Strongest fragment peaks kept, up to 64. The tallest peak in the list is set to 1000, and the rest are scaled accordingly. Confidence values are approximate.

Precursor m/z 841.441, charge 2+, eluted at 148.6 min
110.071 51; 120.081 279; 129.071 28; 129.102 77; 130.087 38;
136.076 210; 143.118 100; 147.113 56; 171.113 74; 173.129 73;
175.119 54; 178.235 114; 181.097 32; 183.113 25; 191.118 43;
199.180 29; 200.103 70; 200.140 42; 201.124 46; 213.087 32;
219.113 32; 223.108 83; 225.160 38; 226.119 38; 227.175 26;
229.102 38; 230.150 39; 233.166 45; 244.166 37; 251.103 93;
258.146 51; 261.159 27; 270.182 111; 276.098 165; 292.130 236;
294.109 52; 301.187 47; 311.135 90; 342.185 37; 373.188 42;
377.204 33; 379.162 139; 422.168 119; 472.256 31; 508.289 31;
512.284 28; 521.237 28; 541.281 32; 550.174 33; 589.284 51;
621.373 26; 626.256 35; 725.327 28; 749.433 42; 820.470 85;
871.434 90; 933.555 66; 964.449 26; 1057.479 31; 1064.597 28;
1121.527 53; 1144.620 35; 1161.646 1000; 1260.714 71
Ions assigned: 120.081 (imm. F), 136.076 (imm. Y), 173.129 (int. LS-CO), 175.119 (y1), 183.113 (int. LS-H2O), 200.103 (int. AQ), 201.124 (int. LS), 229.102 (int. PM), 276.098 (b2-H2O), 292.130 (int. YQ), 294.109 (b2), 342.185 (int. PML), 422.168 (b3), 508.289 (y4), 521.237 (b4), 541.281 (int. PMLAQ), 621.373 (y5), 749.433 (y6), 820.470 (y7), 933.555 (y8), 1064.597 (y9), 1144.620 (y10-NH3), 1161.646 (y10), 1260.714 (y11)
Putative peptide: (+43.01)-SYQVPMLAQLSVFR, 0.90
PTMs: carbamylation on the N-terminus | Calculated monoisotopic mass: 1680.8658 Da | Matched intensity: 58% | Cleavages seen: 10 of 13 | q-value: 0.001 | Protein: Glia-derived nexin (SERPINE2, P07093) | Location: 214-227 | Protein's organism: Homo sapiens | Precursor neutral mass: 1680.867 Da | Order not shown by the fragments: S1-Y2, S11-F13

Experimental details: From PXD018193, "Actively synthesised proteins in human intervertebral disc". This one is from Homo sapiens. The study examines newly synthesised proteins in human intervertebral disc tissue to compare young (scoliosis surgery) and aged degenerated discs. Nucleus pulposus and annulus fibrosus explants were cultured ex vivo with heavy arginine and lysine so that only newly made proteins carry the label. Sample conditions: material: nucleus pulposus; clinical group: adolescent idiopathic scoliosis (young, non-degenerated); treatment: ex vivo explant culture with heavy arginine and lysine in hypoxia (1% oxygen); time: 7 days; medium: arginine- and lysine-free alpha-MEM with 10% dialysed FBS, Arg6 and Lys4. Digestion of the proteins employed trypsin. These are HCD spectra acquired on Orbitrap Fusion Lumos.